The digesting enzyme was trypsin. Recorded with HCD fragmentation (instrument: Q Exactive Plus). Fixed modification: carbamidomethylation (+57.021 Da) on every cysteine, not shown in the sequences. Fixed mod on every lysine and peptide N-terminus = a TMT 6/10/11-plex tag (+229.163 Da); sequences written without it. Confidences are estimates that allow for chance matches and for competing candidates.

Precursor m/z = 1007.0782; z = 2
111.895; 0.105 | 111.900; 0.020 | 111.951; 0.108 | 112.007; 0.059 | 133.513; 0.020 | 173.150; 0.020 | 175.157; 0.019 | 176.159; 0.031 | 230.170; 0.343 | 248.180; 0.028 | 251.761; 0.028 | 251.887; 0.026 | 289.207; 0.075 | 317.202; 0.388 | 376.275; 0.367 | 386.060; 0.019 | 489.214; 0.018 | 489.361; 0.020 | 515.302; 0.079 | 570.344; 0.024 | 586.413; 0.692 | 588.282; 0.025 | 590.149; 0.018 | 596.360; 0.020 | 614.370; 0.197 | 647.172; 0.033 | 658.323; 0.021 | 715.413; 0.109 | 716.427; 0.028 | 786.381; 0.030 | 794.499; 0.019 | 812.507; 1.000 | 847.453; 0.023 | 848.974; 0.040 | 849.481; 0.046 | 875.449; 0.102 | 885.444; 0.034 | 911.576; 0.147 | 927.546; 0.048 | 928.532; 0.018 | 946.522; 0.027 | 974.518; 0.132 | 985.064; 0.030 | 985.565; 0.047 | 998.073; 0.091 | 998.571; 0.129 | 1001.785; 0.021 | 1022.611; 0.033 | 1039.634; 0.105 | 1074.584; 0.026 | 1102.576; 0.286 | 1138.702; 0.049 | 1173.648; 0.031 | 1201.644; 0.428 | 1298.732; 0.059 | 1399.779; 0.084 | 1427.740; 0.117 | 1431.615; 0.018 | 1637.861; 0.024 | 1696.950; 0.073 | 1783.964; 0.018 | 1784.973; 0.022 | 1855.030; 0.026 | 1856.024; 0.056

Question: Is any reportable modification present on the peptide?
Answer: No reportable modification.

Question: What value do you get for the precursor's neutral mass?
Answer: M = (m/z − 1.00728) × 2 = 2012.142 Da.

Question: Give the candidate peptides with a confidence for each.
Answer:
#1 SPTVTCVQVPEPLK (confidence 99%)

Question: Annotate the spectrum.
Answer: 230.17 whole tag | 289.21 a1 | 317.20 b1 | 376.28 y1 | 489.21 internal TCVQ | 489.36 y2 | 515.30 b3 | 586.41 y3 | 596.36 b4-18 | 614.37 b4 | 658.32 internal PTVTCV | 715.41 b5 | 794.50 y5-18 | 812.51 y5 | 847.45 a6 | 848.97 y13^2 | 849.48 y13^2 iso1 | 875.45 b6 | 911.58 y6 | 946.52 a7 | 974.52 b7 | 998.07 precursor-18^2 | 998.57 precursor-17^2 | 1022.61 y7-17 | 1039.63 y7 | 1074.58 a8 | 1102.58 b8 | 1138.70 y8 | 1173.65 a9 | 1201.64 b9 | 1298.73 y9 | 1399.78 y10 | 1427.74 b11 | 1696.95 y13

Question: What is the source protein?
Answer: Alanine--glyoxylate aminotransferase family protein (E8L03_19255, A0ABX6NMI2), residues 302 to 315 (shared; other genes: 1).

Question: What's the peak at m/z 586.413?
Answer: mz=586.413; ion=y3; description=the last 3 residues (PLK), charge 1+

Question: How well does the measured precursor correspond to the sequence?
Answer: The calculated m/z comes out at 1007.0764, for an error of +1.8 ppm.

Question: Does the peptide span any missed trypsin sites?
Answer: None were missed.